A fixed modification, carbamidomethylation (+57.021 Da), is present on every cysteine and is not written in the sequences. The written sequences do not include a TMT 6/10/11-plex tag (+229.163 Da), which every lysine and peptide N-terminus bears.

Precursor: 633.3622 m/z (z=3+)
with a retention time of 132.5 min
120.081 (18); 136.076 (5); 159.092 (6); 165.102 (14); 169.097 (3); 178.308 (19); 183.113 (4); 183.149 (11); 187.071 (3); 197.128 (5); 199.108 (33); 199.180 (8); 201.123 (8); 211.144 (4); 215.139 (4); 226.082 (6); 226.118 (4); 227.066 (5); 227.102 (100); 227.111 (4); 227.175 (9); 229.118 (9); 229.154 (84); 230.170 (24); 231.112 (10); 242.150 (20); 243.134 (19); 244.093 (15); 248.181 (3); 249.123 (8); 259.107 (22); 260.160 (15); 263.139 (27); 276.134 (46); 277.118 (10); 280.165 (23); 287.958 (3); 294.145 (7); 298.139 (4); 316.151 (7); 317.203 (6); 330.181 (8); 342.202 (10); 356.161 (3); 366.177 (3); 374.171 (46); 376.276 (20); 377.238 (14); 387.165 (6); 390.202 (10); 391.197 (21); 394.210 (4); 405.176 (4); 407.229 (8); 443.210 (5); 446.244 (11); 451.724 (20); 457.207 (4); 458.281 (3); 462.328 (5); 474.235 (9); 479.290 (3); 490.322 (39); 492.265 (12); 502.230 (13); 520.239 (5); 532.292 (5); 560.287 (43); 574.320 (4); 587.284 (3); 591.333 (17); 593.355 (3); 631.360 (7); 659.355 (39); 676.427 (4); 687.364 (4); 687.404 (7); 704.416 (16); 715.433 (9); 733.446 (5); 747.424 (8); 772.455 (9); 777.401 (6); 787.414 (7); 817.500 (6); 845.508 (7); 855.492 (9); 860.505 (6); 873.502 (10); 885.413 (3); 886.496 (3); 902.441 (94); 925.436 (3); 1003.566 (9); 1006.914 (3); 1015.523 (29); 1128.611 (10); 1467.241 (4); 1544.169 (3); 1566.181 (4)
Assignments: 229.15 is y2; 317.20 is b1; 446.24 is b2; 560.29 is b3; 659.36 is b4; 787.41 is b5; 902.44 is b6; 1015.52 is b7; 1128.61 is b8; 211.14 is y2-18; 885.41 is b6-17; 532.29 is a3; 631.36 is a4; 298.14 is int. DVT-18; 316.15 is int. DVT; 342.20 is int. DLL; 457.21 is int. NVQD; 230.17 is cleaved tag
Proposed peptide: SENVQDLLLLDVTPL
Conf.: firm, 99%
Calculated monoisotopic mass: 1897.0611 Da
Precursor error: +1.9 ppm
Precursor neutral mass: 1897.065 Da

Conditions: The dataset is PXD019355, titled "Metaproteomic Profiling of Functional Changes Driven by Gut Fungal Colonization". The sample was sourced from Mus musculus. Gnotobiotic mice were colonized with a bacterial consortium, a fungal consortium, both, or kept germ-free to study how gut fungi change the host proteome. Jejunal tissue was analysed with TMT 6-plex labelling, with several samples mixed in each run. Recorded for this sample: material: jejunal tissue. The digestion used trypsin. MS2 spectra: HCD, acquired on Orbitrap Fusion Lumos.